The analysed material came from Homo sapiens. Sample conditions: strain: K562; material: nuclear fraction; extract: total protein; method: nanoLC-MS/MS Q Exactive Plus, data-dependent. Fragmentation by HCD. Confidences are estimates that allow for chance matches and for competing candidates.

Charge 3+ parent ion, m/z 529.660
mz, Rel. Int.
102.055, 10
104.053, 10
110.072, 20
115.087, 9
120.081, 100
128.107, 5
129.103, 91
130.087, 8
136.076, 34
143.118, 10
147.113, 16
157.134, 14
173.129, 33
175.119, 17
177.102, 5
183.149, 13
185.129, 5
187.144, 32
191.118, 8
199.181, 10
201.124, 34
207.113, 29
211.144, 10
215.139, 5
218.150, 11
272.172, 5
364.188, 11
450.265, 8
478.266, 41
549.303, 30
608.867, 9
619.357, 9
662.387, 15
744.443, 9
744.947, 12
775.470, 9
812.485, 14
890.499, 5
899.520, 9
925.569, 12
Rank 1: VTGIKVVDLLAPYAK
Reliability: 0.90
PTMs: none
Molecular formula: C75H127N17O20
Calculated mass: 1585.9443 Da
Intensity explained: 53%
Precursor neutral mass: 1585.958 Da
Marked peaks: 129.103 = y1-H2O | 478.266 = y4 | 201.124 = b2 | 136.076 = Imm-Y | 173.129 = a2 | 549.303 = y5 | 147.113 = y1 | 662.387 = y6 | 812.485 = b8 | 925.569 = b9 | 744.947 = y14 2+ 13C | 364.188 = y3-NH3 | 218.150 = y2 | 744.443 = y14 2+ | 608.867 = y11 2+ | 775.470 = y7 | 130.087 = y1-NH3 | 890.499 = y8